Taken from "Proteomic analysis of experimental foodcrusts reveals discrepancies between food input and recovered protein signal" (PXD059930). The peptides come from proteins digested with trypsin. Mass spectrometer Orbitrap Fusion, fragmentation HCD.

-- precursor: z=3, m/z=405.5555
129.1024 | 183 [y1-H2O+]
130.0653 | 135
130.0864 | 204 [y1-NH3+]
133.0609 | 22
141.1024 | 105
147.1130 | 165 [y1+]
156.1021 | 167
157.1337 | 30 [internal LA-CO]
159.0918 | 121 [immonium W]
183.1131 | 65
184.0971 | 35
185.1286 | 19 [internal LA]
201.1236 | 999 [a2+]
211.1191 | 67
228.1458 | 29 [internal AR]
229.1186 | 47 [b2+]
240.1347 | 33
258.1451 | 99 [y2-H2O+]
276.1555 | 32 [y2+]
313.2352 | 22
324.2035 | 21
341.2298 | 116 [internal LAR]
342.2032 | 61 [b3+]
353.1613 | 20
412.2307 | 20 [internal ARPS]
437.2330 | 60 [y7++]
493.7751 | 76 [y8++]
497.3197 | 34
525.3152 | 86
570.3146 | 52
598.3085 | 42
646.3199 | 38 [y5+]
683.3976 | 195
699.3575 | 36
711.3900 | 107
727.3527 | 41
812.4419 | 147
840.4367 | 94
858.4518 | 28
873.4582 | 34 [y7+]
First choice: DILARPSWEK
Estimated probability: 99%
Competing matches: none
Calculated monoisotopic mass: 1213.6455 Da
Intensity explained: 60%
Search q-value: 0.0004
Protein match: glutathione transferase (BVRB_8g201810, A0A0J8E0F9)
Location: 197-206
Species: Beta vulgaris
Observed mass: 1213.645 Da
Order not shown by the fragments: D1-I2, A4-R5, P6-W8